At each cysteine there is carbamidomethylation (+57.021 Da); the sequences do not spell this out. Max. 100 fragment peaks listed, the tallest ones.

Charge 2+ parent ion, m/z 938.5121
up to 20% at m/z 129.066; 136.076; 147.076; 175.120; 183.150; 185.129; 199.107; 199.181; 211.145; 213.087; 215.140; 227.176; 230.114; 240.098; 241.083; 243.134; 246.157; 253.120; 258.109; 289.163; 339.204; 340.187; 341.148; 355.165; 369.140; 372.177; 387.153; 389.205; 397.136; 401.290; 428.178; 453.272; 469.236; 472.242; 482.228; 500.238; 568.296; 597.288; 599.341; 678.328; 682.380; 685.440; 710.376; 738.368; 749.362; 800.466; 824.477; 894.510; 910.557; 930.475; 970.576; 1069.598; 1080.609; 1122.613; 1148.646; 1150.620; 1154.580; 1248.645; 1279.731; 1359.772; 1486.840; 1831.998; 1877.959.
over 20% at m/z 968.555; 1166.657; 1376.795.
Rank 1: LEEQPIPTPADGQVLLR
Estimated probability: 99%
PTMs: none
Calculated monoisotopic mass: 1875.0102 Da
Error: -0.3 ppm
Matched intensity: 79%
Cleavages seen: 11 of 16
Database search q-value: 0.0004
Protein's organism: Enterobacter cloacae
Precursor neutral mass: 1875.010 Da
Order not shown by the fragments: L1-E2, P9-A10, G12-V14
Fragment ions: {"y1": 175.120, "internal PI-CO": 183.150, "internal PT": 199.107, "internal LL-CO": 199.181, "internal PI": 211.145, "a2": 215.140, "internal LL": 227.176, "internal EQ-CO": 230.114, "internal EQ-H2O": 240.098, "b2": 243.134, "internal EQ": 258.109, "internal QPI": 339.204, "internal PADG": 341.148, "internal EQP": 355.165, "internal EEQ-H2O": 369.140, "b3": 372.177, "internal EEQ": 387.153, "y3": 401.290, "a4": 472.242, "b4-H2O": 482.228, "b4": 500.238, "b5": 597.288, "a6": 682.380, "y6": 685.440, "b6": 710.376, "y7": 800.466, "y9": 968.555, "y10": 1069.598, "y11-H2O": 1148.646, "y11": 1166.657, "y12": 1279.731, "y13-NH3": 1359.772, "y13": 1376.795, "y14-H2O": 1486.840}

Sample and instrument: Source organism: Enterobacter cloacae. Recorded for this sample: strain: ATCC 23355; material: cell lysate; extract: streptavidin enrichment of click-labelled proteins. Cleavage enzyme: trypsin. Spectra were acquired on Q Exactive Plus. Fragment peaks have been charge-reduced to 1+ wherever their charge could be determined.